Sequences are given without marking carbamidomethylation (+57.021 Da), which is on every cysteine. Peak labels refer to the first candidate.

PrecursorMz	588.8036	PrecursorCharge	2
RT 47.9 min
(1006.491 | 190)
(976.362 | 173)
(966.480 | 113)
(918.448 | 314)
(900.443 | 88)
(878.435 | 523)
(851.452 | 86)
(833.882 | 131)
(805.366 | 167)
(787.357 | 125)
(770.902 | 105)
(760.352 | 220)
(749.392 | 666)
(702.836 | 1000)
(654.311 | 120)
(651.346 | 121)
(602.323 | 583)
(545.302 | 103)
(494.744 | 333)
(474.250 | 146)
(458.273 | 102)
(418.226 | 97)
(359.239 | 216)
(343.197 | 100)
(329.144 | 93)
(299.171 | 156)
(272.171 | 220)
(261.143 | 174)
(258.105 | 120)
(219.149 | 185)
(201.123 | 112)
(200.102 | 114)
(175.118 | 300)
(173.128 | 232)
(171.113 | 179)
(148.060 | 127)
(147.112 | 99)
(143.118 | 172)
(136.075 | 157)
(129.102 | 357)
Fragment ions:
m/z 175.12: y1 +R
m/z 272.17: y2 +P
m/z 458.27: y4 +SV
m/z 545.30: y5 +S
m/z 602.32: y6 +G
m/z 749.39: y7 +F
m/z 878.44: y8 +E
m/z 1006.49: y9 +Q
m/z 171.11: b2 +VA
m/z 299.17: b3 +Q
m/z 494.74: y9-H2O++
m/z 143.12: a2
m/z 200.10: internal AQ
m/z 258.11: internal QE
m/z 329.14: internal AQE
Likeliest peptide: VAQEFGSSVPR
Confidence: almost certain, 99%
Formula: C51H81N15O17; Mass error: -0.7 ppm; Share of listed intensity explained: 45%; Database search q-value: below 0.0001; Neutral mass: 1175.593 Da; Order not fixed by the main ion series: V1-A2, S8-V9

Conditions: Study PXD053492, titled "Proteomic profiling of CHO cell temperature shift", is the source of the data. Source species: Cricetulus griseus. Experimental condition: strain: CHO-K1 (monoclonal antibody producing); material: cells; medium: SFM-II; treatment: temperature shift to 31 °C. Enzyme used for proteolysis: trypsin. Fragmentation: HCD; instrument: Orbitrap Eclipse.